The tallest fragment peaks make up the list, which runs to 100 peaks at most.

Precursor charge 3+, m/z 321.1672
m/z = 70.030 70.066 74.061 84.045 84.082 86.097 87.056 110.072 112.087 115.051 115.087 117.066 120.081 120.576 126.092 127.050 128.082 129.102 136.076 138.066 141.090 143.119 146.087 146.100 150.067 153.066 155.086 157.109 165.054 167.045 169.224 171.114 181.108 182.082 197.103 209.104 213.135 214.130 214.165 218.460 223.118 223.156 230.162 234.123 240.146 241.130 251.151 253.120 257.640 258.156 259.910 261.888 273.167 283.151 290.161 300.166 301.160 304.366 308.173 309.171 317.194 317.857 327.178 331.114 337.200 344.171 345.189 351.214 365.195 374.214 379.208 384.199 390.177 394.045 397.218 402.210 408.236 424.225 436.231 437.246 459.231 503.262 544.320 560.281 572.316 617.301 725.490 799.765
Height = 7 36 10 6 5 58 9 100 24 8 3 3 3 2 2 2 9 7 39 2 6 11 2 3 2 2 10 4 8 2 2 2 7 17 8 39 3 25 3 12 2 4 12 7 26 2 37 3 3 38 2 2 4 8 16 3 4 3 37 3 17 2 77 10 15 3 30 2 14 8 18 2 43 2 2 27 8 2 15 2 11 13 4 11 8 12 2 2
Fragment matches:
- 182.08: y1
- 253.12: y2
- 390.18: y3
- 503.26: y4
- 560.28: y5
- 617.30: y6
- 258.16: b2
- 345.19: b3
- 402.21: b4
- 459.23: b5
- 572.32: b6
- 240.15: b2-H2O
- 241.13: b2-NH3
- 120.58: b2-H2O(2+)
- 327.18: b3-H2O
- 384.20: b4-H2O
- 230.16: a2
- 317.19: a3
- 374.21: a4
- 544.32: a6
- 87.06: int. GG-CO
- 115.05: int. GG
- 143.12: int. GL-CO
- 171.11: int. GL
- 181.11: int. HA-CO
- 209.10: int. HA
- 223.16: int. LH-CO
- 251.15: int. LH
- 308.17: int. GLH
- 365.20: int. GGLH
- 379.21: int. GLHA
- 74.06: immonium T
- 86.10: immonium L/I
- 110.07: immonium H
- 112.09: immonium R-NH3
- 136.08: immonium Y
What it could be: {"RTSGGLHAY": "99%"}
Modified residues: none; Molecular formula: C41H64N14O13; Intensity explained: 72%; Backbone bonds with an ion: 7 of 8; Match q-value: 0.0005; From protein: Activity-regulated cytoskeleton-associated protein (ARC, Q7LC44); Measured neutral mass: 960.480 Da

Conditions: Organism of origin: Homo sapiens. Sample details: extract: MHC class I immunoprecipitated peptides. The analysis was done without digesting the sample with a protease. The spectra were recorded on orbitrap.